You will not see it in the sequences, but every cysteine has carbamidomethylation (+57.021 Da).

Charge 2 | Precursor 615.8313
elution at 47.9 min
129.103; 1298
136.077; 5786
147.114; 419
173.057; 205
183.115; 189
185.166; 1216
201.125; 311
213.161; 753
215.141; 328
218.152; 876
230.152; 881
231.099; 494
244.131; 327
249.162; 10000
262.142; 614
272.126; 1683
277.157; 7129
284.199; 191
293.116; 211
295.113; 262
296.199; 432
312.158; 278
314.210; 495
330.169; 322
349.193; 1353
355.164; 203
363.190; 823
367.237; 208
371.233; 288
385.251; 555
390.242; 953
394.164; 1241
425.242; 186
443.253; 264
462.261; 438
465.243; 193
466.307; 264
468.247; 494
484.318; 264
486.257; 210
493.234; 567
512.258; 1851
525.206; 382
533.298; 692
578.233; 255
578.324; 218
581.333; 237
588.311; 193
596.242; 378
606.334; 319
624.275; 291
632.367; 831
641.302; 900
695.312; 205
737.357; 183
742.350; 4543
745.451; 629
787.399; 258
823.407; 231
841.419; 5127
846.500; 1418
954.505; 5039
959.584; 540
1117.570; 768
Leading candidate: LYIVTEYMAK
Posterior probability: 99%
Molecular formula: C58H91N11O16S | Calculated monoisotopic mass: 1229.6366 Da | Mass error: +9.3 ppm | From protein: Tyrosine-protein kinase CSK (CSK, P41240) | Protein positions: 262-271 | Species: Homo sapiens | Stretches of unproven order: none
Marked peaks: 147.114 is y1 | 218.152 is y2 | 349.193 is y3 | 512.258 is y4 | 641.302 is y5 | 742.350 is y6 | 841.419 is y7 | 954.505 is y8 | 1117.570 is y9 | 277.157 is b2 | 390.242 is b3 | 129.103 is y1-H2O | 201.125 is y2-NH3 | 624.275 is y5-NH3 | 823.407 is y7-H2O | 249.162 is a2 | 185.166 is internal IV-CO | 213.161 is internal IV | 231.099 is internal TE | 293.116 is internal EY | 295.113 is internal YM | 296.199 is internal IVT-H2O | 312.158 is internal VTE-H2O | 314.210 is internal IVT | 330.169 is internal VTE | 394.164 is internal TEY | 443.253 is internal IVTE | 493.234 is internal VTEY | 525.206 is internal TEYM | 136.077 is imm(Y)

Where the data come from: The sample analysed here came from Homo sapiens. The peptide ions were fragmented by HCD.